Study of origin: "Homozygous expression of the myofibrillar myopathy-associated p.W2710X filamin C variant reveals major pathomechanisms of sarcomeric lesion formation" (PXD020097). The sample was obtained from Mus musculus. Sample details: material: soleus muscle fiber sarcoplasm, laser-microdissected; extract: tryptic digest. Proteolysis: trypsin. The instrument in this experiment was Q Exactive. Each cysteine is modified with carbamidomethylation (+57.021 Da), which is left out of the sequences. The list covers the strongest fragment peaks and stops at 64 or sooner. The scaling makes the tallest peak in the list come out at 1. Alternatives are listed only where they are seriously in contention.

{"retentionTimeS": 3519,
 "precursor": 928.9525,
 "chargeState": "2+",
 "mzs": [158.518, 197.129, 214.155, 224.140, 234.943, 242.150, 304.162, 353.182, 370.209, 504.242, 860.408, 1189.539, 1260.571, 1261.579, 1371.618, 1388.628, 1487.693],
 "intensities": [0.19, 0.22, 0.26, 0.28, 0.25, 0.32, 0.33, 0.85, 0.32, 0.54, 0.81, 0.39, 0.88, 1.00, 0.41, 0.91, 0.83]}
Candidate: QLQVQAEAEGLADAEER, confident, 99%
Formula: C76H125N23O31; Mass error: -0.4 ppm; Bond coverage: 8 of 16; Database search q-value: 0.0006; From protein: Myosin-2 (Myh2, G3UW82); Measured neutral mass: 1855.890 Da; Cleavage: one end was not made by the enzyme
Peaks accounted for: 214.155 = a2; 224.140 = b2-H2O; 242.150 = b2; 304.162 = y2; 353.182 = b3-NH3; 370.209 = b3; 504.242 = y4; 860.408 = y8; 1189.539 = y11; 1260.571 = y12; 1261.579 = y12 M+1; 1388.628 = y13; 1487.693 = y14